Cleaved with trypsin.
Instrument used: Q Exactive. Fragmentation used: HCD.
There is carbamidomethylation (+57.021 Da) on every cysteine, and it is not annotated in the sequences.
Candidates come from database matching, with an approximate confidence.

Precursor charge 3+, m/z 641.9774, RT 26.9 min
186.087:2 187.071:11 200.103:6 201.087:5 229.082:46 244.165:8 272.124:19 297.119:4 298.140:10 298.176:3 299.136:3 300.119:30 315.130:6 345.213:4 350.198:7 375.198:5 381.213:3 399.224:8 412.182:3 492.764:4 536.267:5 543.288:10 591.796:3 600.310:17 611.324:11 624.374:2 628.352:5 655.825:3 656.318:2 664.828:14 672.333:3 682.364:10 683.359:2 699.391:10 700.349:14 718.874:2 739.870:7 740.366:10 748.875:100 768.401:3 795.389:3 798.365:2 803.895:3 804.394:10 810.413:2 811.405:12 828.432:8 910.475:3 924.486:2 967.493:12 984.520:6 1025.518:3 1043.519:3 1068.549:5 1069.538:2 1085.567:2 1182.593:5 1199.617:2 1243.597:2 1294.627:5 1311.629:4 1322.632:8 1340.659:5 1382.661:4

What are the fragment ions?
y3 at 375.20 | y5 at 628.35 | y6 at 699.39 | y6 2+ at 350.20 | y7 at 828.43 | y9 at 984.52 | y9 2+ at 492.76 | y10 at 1085.57 | y10 2+ at 543.29 | y11 at 1199.62 | y11 2+ at 600.31 | y12 2+ at 664.83 | y13 2+ at 700.35 | y14 2+ at 748.88 | b2 at 229.08 | b3 at 300.12 | y5-NH3 at 611.32 | y6-NH3 at 682.36 | y7-H2O at 810.41 | y7-NH3 at 811.41 | y8-NH3 at 910.48 | y9-NH3 at 967.49 | y10-NH3 at 1068.55 | y11-NH3 at 1182.59 | y11-NH3 2+ at 591.80 | y12-NH3 at 1311.63 | y12-H2O 2+ at 655.83 | y12-NH3 2+ at 656.32 | y13-NH3 at 1382.66 | y14-H2O 2+ at 739.87 | y14-NH3 2+ at 740.37 | y15-H2O 2+ at 803.90 | y15-NH3 2+ at 804.39 | a2 at 201.09 | a3 at 272.12 | int(DA) at 187.07 | int(AQ) at 200.10 | int(PAE) at 298.14 | int(DAQ) at 315.13 | int(DAQP) at 412.18

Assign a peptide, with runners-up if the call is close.
(ac)-ADAQPAENTGVEAPRAER
Probability: 0.99